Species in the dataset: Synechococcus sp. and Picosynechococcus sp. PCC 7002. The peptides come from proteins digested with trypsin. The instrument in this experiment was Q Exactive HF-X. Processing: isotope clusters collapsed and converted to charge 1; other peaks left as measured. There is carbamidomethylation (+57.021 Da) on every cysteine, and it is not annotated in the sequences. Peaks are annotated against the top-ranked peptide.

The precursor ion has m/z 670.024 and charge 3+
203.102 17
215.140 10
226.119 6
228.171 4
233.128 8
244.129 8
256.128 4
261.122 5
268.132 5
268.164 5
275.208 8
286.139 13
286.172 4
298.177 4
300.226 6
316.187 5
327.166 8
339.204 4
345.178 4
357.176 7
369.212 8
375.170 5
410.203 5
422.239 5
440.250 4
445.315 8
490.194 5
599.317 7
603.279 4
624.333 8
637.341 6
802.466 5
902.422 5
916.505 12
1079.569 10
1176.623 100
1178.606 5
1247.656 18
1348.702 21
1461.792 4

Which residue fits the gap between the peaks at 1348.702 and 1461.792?
It works out to 113.090, which fits leucine or isoleucine (L/I) (residue mass 113.084).

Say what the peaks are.
- 203.102: b2
- 215.140: int. TL
- 226.119: int. TAA-H2O
- 228.171: int. VK
- 233.128: int. PY-CO
- 244.129: int. TAA
- 261.122: int. PY
- 275.208: y2
- 286.139: b3-H2O
- 298.177: int. TLT-H2O
- 316.187: int. TLT
- 345.178: int. TTAA
- 357.176: b4-H2O
- 445.315: y4
- 490.194: int. PYND
- 603.279: int. PYNDL
- 624.333: y11(2+)
- 802.466: y7
- 916.505: y8
- 1079.569: y9
- 1176.623: y10
- 1247.656: y11
- 1348.702: y12
- 1461.792: y13

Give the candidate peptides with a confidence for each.
TTTAATLTAPYNDLEAVKK, 99%

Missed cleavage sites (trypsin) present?
1, namely after K18.

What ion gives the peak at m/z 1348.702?
Identity of m/z 1348.702: y12 - the last 12 residues (TAPYNDLEAVKK), charge 1+.

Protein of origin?
Glutamate-1-semialdehyde 2,1-aminomutase (hemL, B1XIT5, Picosynechococcus sp.), residues 178 to 196.

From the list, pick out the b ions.
b2.